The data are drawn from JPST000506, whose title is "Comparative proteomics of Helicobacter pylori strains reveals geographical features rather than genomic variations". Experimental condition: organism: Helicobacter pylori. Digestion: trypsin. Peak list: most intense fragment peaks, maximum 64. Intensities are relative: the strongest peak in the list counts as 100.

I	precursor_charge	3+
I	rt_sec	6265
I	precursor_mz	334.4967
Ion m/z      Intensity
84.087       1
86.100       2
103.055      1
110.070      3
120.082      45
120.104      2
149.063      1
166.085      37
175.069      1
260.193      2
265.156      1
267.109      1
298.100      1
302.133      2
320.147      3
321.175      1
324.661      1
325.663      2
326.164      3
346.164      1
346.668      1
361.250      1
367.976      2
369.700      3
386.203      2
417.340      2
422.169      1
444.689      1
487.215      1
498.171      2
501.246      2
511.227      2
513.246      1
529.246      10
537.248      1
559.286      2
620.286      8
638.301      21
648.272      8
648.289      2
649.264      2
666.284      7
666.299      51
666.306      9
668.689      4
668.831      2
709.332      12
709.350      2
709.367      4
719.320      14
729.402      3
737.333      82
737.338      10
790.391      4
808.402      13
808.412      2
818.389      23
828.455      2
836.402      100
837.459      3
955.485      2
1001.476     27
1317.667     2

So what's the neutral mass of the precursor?
1000.468 Da, which is the difference m/z − 1.00728 multiplied by 3.

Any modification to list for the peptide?
No, there is none to report.

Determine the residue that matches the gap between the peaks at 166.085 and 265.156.
It works out to 99.071, which fits valine (V) (residue mass 99.068).

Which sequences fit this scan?
- ERENHAVF - 0.95

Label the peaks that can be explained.
166.085,y_1
265.156,y_2
529.246,b_4
666.299,b_5
737.333,b_6
836.402,b_7
511.227,b_4-H2O
648.289,b_5-H2O
649.264,b_5-NH3
719.320,b_6-H2O
818.389,b_7-H2O
638.301,a_5
808.412,a_7
501.246,parent 2+
1001.476,parent
110.070,H immonium
120.082,F immonium

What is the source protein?
Putative methylthiotransferase HP_0285 (HP_0285, P56130, Helicobacter pylori), residues 411 to 418.

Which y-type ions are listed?
y1 and y2.

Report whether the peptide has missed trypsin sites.
1, on the C-terminal side of R2.

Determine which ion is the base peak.
m/z 836.402, ion b_7, the first 7 residues (ERENHAV), charge 1+.